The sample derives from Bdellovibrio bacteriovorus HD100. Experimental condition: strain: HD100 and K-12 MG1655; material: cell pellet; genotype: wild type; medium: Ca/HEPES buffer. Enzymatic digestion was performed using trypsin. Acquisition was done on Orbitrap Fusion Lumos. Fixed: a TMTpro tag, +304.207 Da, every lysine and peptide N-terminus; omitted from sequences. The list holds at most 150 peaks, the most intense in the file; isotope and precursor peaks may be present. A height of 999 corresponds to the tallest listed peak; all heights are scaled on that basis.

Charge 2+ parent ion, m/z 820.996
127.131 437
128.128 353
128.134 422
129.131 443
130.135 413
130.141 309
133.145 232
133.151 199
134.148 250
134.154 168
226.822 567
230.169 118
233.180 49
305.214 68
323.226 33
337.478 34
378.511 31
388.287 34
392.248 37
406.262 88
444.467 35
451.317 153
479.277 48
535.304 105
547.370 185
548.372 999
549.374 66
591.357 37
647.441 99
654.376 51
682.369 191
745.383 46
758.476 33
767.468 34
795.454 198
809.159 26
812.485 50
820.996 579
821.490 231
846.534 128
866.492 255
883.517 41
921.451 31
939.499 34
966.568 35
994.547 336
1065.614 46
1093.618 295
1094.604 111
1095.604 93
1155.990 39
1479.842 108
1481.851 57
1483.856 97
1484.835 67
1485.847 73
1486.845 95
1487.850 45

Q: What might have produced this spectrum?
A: TEFLAQVPK, firm

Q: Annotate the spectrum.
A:
- 451.317: y1
- 548.372: y2
- 647.441: y3
- 846.534: y5
- 406.262: b1
- 535.304: b2
- 682.369: b3
- 795.454: b4
- 866.492: b5
- 994.547: b6
- 1093.618: b7
- 758.476: y4-17
- 654.376: a3
- 812.485: precursor-17^2
- 820.996: precursor^2
- 305.214: tag ion
- 127.131: reporter ion
- 128.128: reporter ion
- 128.134: reporter ion
- 129.131: reporter ion
- 130.135: reporter ion
- 130.141: reporter ion
- 133.145: reporter ion
- 133.151: reporter ion
- 134.148: reporter ion
- 134.154: reporter ion
- 549.374: y2+i
- 821.490: precursor^2+i

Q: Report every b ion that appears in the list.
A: b1, b2, b3, b4, b5, b6 and b7.

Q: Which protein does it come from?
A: Putative membrane protein (Bd2812, Q6MJG5), residues 36 to 44.